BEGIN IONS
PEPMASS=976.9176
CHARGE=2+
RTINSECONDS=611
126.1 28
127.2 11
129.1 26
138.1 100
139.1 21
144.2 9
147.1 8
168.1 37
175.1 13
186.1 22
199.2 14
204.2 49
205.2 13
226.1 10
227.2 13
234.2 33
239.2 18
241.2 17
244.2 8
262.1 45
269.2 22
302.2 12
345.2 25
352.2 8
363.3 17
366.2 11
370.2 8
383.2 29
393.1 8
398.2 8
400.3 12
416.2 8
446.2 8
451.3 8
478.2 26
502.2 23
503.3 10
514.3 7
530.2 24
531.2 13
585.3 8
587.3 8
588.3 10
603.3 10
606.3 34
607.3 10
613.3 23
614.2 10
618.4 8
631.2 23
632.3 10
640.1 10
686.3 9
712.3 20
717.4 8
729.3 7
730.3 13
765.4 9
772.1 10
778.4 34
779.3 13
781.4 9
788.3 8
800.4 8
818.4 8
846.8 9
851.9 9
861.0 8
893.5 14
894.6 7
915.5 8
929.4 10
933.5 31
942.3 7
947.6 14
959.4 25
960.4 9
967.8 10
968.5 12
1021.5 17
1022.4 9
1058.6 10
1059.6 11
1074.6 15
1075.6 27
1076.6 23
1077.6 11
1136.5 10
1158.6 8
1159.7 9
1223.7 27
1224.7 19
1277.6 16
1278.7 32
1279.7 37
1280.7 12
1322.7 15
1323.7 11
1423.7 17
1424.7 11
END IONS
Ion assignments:
262.1 b2
778.4 y7
606.3 y5
234.2 y2 or a2
1223.7 y11
478.2 y4
129.1 y1-H2O
345.2 y3-H2O
530.2 b4
631.2 b5
502.2 a4
613.3 b5-H2O
712.3 b6-H2O
1224.7 y11 M+1
1021.5 y9
363.3 y3
1423.7 y13
1322.7 y12
893.5 y8
730.3 b6
779.3 y7 M+1
1323.7 y12 M+1
1424.7 y13 M+1
632.3 b5 M+1
603.3 a5
588.3 y5-H2O or b10²⁺
607.3 y5 M+1
1136.5 y10
614.2 b5-H2O M+1
1022.4 y9 M+1
393.1 b3
147.1 y1
1158.6 b10-NH3
800.4 b7-NH3
729.3 b13-H2O²⁺
894.6 y8 M+1
Suggested sequence: TC[+57.0215]MHTVSDKDGDKDESK, probability 0.99
PTMs: carbamidomethylation on C2
Theoretical neutral mass: 1951.8252 Da
Intensity explained: 39%
Bond coverage: 13 of 16
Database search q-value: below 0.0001
Protein: Rab proteins geranylgeranyltransferase component A 2 (CHML, P26374)
Protein positions: 186-202
Neutral mass: 1951.821 Da

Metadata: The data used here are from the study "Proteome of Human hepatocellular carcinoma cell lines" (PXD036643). Source organism: Homo sapiens. Conditions of this sample: run type: fraction series; strain: HCCLM3; material: cultured cells; health: hepatocellular carcinoma; medium: DMEM with 10% fetal bovine serum; extract: whole-cell lysate tryptic peptides, high-pH reversed-phase fractionated; fraction: 1. The proteins were cleaved with trypsin. Data were collected with HCD fragmentation on Q Exactive HF. Fragment m/z values are accurate only to about 0.5.